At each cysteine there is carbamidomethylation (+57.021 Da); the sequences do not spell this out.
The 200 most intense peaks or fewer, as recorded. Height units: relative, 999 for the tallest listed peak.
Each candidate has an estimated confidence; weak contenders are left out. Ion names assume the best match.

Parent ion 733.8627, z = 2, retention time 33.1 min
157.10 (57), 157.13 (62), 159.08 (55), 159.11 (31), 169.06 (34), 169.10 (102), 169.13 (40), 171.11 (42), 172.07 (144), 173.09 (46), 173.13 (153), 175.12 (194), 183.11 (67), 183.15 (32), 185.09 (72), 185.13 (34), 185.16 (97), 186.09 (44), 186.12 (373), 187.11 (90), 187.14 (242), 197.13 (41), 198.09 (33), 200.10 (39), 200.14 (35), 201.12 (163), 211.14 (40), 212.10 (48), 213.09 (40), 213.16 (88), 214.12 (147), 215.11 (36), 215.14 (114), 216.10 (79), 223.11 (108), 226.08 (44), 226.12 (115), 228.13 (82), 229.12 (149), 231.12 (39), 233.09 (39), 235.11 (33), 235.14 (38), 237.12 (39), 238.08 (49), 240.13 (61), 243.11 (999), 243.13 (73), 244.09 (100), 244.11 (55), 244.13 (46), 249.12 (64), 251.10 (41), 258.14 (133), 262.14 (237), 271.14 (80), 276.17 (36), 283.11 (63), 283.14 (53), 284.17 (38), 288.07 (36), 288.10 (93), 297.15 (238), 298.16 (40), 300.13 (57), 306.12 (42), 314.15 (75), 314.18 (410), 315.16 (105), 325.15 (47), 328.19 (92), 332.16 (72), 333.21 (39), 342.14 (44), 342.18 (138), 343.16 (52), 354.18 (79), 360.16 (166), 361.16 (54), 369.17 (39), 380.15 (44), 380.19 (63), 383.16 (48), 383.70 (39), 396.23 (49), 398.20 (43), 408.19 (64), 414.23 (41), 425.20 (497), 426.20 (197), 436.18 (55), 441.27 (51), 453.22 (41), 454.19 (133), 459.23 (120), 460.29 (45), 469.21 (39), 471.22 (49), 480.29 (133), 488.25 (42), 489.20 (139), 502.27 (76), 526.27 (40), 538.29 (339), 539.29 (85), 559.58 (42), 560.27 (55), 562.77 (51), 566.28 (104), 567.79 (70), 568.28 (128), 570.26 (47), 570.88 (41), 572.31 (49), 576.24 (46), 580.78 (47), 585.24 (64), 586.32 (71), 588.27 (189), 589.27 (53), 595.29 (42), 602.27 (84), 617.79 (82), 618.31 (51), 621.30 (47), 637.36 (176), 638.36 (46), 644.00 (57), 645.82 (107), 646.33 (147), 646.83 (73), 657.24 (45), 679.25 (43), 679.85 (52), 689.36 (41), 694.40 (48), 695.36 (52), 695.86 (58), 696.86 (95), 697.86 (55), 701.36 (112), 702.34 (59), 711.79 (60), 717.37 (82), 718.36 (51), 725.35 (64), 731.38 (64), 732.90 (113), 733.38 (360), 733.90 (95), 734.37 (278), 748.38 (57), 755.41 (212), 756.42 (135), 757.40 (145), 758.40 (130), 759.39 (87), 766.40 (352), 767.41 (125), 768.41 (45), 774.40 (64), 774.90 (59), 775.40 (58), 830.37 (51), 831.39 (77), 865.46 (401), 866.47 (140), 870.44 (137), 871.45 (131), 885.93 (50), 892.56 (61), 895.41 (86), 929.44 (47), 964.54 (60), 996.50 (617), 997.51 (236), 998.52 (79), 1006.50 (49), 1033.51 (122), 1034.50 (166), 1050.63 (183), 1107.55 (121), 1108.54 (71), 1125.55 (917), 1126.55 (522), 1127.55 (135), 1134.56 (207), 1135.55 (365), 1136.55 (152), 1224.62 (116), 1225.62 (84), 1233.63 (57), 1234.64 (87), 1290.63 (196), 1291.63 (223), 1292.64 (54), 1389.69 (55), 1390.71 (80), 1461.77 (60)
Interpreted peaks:
y(2) +DK	262.14
y(3) +Y	425.20
y(4) +I	538.29
y(5) +V	637.36
y(6) +E	766.40
y(7) +V	865.46
y(8) +M	996.50
y(9) +E	1125.55
y(10) +V	1224.62
b(3) +AGN	243.11
b(4) +V	342.18
b(5) +E	471.22
b(8) +MVE	830.37
b(9) +V	929.44
y(2)-H2O	244.13
y(6)-H2O	748.38
y(9)-H2O	1107.55
b(3)-NH3	226.08
b(4)-NH3	325.15
b(5)-NH3	454.19
b(6)-NH3	585.24
a(3)	215.11
a(4)	314.18
prec-NH3 2+	725.35
internal GNV	271.14
internal VEV	328.19
internal NVE	343.16
internal VEM	360.16
internal VEVI	441.27
internal VEMV	459.23
internal EMVE	489.20
b(3) M+1	244.11
y(4) M+1	539.29
y(5) M+1	638.36
y(6) M+1	767.41
y(6) M+2	768.41
y(7) M+1	866.47
y(8) M+1	997.51
y(9)-H2O M+1	1108.54
y(9) M+1	1126.55
y(9) M+2	1127.55
y(10) M+1	1225.62
Peptide call: AGNVEMVEVIYDK
Posterior probability: 99%
Modified residues: none; Chemical formula: C64H103N15O22S; Theoretical neutral mass: 1465.7123 Da; Error: -1.0 ppm; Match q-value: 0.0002; Measured neutral mass: 1465.711 Da; Residues the ladder does not order: A1-N3, D12-K13

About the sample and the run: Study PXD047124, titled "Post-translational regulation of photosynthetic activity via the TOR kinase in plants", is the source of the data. The sample was taken from Nicotiana benthamiana. Sample conditions: material: leaf; treatment: AZD-8055 (TOR inhibitor); dose: 10 µM. The peptides come from proteins digested with trypsin. The instrument was Q Exactive, and the fragmentation method was HCD.